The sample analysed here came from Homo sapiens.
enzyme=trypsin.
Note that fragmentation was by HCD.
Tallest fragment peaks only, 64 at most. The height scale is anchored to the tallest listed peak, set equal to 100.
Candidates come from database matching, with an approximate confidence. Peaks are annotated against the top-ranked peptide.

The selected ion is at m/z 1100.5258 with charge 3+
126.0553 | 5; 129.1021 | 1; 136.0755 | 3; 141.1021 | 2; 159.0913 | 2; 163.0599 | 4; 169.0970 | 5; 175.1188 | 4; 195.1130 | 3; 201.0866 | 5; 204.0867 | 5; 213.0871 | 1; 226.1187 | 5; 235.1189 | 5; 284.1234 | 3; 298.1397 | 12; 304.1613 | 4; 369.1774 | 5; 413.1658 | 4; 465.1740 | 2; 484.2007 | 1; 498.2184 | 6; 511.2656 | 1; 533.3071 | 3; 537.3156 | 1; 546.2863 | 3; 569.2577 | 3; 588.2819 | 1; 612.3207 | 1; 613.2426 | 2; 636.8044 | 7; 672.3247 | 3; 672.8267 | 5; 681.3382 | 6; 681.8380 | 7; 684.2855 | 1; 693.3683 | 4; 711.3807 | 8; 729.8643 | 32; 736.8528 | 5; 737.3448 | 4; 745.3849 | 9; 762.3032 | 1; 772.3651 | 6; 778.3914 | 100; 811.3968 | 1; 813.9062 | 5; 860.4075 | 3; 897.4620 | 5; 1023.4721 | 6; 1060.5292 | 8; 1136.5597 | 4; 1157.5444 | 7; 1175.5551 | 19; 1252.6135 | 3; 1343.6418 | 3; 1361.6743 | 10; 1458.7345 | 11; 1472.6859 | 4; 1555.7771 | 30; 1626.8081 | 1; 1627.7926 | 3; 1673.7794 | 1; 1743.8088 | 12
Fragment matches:
y(1) 175.12
y(2) 304.16
y(4) 546.29
y(6) 745.38
y(7) 860.41
y(8) 1023.47
y(9) 1136.56
y(11) 1361.67
y(11)(2+) 681.34
y(12) 1458.73
y(12)(2+) 729.86
y(13) 1555.78
y(13)(2+) 778.39
y(14) 1626.81
y(14)(2+) 813.91
b(2) 235.12
b(4) 511.27
b(5) 612.32
b(6) 711.38
b(7) 897.46
b(8) 1060.53
b(9) 1175.56
b(9)(2+) 588.28
b(10)(2+) 636.80
b(11) 1343.64
b(11)(2+) 672.32
b(12) 1472.69
b(12)(2+) 736.85
b(13)(2+) 772.37
b(15) 1743.81
y(11)-NH3(2+) 672.83
b(6)-H2O 693.37
b(9)-H2O 1157.54
int(PA-CO) 141.10
int(PA) 169.10
int(PP) 195.11
int(AE) 201.09
int(DP) 213.09
int(PQ) 226.12
int(DPA) 284.12
int(PAE) 298.14
int(PAEA) 369.18
int(DPAE) 413.17
int(WYD) 465.17
int(PAEAE) 498.22
int(PPPQI) 533.31
int(PAEAEA) 569.26
imm(Y) 136.08
imm(W) 159.09
y(11)(2+) M+1 681.84
Proposed peptide: HPYITVWYDPAEAEAPPPQIYDAQLEER at M+1 - 0.90
PTMs: none; Monoisotopic mass: 3297.5619 Da; Bond coverage: 22 of 27; Protein match: Mitogen-activated protein kinase 9 (MAPK9, P45984); Location: 318-345; Protein's organism: Homo sapiens; Neutral mass: 3298.556 Da (M+1 peak); Residues the ladder does not order: H1-P2, Y3-I4, P18-Q19, A23-Q24, L25-E26